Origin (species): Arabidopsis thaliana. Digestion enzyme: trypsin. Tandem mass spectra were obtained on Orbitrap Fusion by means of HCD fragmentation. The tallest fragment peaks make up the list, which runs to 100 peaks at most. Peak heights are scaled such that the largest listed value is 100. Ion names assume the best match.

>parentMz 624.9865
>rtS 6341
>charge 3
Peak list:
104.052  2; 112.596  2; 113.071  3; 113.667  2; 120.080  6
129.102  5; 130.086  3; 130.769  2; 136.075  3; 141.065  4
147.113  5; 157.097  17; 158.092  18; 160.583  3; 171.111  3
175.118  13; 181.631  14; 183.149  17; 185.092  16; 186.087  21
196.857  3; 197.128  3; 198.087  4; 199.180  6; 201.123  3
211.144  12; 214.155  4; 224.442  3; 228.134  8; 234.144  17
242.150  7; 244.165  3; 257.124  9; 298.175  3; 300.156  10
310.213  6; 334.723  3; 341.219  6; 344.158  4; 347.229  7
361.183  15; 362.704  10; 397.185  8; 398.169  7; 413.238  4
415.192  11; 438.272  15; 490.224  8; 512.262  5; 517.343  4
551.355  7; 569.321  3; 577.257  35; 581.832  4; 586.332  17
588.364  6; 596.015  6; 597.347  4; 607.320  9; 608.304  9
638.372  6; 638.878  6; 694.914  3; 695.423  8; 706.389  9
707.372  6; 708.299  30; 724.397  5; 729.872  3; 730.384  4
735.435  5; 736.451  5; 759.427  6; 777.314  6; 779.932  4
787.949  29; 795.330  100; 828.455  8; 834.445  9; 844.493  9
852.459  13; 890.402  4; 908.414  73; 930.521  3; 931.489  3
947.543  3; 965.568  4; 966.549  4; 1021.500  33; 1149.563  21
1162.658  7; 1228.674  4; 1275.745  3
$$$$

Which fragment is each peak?
ion	m/z
y7	795.33
y8	908.41
y5	577.26
y9	1021.50
y6	708.30
b2	186.09
y10	1149.56
a2	158.09
int. PL-CO	183.15
y3	361.18
int. PLVQ	438.27
y1	175.12
b9	852.46
int. PL	211.14
b5	415.19
b3	257.12
b8-H2O	706.39
b7-H2O	607.32
b9-H2O	834.45
b7-NH3	608.30
b5-H2O	397.19
y4	490.22
int. VQ	228.13
int. PLVQI	551.36
int. QI	242.15
y7(2+)	398.17
int. LVQ	341.22
int. PLV	310.21
y7-H2O	777.31
b8-NH3	707.37
b8	724.40
int. QI-CO	214.16
y8-H2O	890.40
y3-NH3	344.16
int. LS	201.12
imm(M)	104.05

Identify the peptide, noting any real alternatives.
NAAGTPLVQILSMSEGER
Chance of being right: 99%
Lower-ranked matches: none close

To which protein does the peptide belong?
DNA gyrase subunit A, chloroplastic/mitochondrial (GYRA, Q9CAF6), residues 675 to 692; number of other genes with the same peptide: 1.

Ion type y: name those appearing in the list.
y1, y3, y4, y5, y6, y7, y8, y9 and y10.

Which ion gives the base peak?
Peak at m/z 795.330, assigned y7: the last 7 residues (SMSEGER), charge 1+.